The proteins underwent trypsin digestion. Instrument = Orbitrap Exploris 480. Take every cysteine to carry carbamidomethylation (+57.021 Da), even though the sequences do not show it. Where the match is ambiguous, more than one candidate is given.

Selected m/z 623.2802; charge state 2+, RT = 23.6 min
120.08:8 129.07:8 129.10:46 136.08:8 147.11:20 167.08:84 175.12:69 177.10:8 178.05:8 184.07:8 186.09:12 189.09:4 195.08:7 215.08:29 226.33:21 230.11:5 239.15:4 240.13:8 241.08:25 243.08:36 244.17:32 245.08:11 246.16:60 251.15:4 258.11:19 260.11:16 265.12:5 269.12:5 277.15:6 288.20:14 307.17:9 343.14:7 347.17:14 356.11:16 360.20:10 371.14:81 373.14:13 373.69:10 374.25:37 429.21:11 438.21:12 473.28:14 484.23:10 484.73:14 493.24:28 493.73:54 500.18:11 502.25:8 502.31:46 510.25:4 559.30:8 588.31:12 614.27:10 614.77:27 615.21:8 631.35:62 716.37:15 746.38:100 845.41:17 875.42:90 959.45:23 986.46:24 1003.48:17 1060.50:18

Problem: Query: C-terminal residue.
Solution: R (arginine).

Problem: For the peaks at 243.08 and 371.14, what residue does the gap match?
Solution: A gap of 128.06 fits glutamine (Q), residue mass 128.06.

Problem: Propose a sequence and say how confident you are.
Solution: (-17.03)-QMQEDEQKAR
How sure: 0.99

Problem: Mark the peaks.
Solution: 175.12 is y1+; 246.16 is y2+; 374.25 is y3+; 502.31 is y4+; 631.35 is y5+; 746.38 is y6+; 373.69 is y6++; 875.42 is y7+; 438.21 is y7++; 1003.48 is y8+; 502.25 is y8++; 243.08 is b2+; 371.14 is b3+; 500.18 is b4+; 615.21 is b5+; 307.17 is y5-H2O++; 429.21 is y7-H2O++; 986.46 is y8-NH3+; 493.24 is y8-H2O++; 493.73 is y8-NH3++; 215.08 is a2+; 343.14 is a3+; 614.27 is parent-H2O++; 614.77 is parent-NH3++; 230.11 is QE-CO internal; 245.08 is ED internal; 258.11 is QE internal; 260.11 is MQ internal; 373.14 is QED internal